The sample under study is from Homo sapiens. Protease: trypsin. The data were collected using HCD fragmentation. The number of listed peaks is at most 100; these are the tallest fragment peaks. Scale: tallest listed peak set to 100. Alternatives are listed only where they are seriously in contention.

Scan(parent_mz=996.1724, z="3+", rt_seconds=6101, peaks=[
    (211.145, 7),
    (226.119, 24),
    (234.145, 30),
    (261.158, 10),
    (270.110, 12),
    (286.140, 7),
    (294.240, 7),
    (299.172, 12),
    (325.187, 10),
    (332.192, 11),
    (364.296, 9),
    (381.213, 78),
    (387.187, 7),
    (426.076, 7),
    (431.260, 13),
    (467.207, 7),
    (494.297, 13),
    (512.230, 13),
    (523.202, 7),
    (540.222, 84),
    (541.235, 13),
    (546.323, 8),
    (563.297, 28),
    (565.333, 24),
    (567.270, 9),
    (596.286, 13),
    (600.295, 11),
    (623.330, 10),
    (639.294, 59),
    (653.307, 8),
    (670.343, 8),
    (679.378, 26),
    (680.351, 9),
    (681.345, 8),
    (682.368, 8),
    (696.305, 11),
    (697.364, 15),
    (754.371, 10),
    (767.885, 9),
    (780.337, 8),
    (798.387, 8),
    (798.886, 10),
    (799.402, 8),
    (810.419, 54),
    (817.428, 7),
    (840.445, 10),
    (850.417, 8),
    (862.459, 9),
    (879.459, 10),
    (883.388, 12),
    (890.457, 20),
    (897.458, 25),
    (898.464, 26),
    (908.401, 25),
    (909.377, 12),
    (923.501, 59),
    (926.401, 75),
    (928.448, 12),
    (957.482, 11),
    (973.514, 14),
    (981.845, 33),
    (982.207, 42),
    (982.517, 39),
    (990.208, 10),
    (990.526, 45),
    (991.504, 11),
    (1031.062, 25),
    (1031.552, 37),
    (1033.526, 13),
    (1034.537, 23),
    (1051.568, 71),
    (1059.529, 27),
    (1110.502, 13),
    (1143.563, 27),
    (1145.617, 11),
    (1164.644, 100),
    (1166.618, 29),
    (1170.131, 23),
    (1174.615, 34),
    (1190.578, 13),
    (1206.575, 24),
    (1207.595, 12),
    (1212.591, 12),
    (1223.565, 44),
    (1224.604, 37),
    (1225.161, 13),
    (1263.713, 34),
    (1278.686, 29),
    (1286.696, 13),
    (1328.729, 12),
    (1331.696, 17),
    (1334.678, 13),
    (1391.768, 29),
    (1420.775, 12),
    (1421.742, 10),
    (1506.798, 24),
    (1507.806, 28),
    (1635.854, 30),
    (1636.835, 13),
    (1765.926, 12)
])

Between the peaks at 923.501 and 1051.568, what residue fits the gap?
The spacing of 128.067 matches glutamine (Q), whose residue mass is 128.059.

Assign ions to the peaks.
234.145 y2 +SK
381.213 y3 +F
494.297 y4 +I
565.333 y5 +A
679.378 y6 +N
810.419 y7 +M
923.501 y8 +L
1051.568 y9 +Q
1164.644 y10 +I
1263.713 y11 +V
1391.768 y12 +Q
1506.798 y13 +D
1635.854 y14 +E
982.517 y17(2+) +SIK
1031.062 y18(2+) +P
1174.615 y21(2+) +GTE
540.222 b4
639.294 b5 +V
696.305 b6 +G
926.401 b8 +TE
512.230 b9(2+) +P
1110.502 b10 +S
1223.565 b11 +I
1034.537 y9-NH3
973.514 y17-H2O(2+)
908.401 b8-H2O
261.158 IF internal
299.172 NAI internal
387.187 VGTE internal
670.343 PSIKED internal
1507.806 y13+i

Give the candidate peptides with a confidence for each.
[Carbamyl]-LMDHVGTEPSIKEDQVIQLMNAIFSK, probability 99%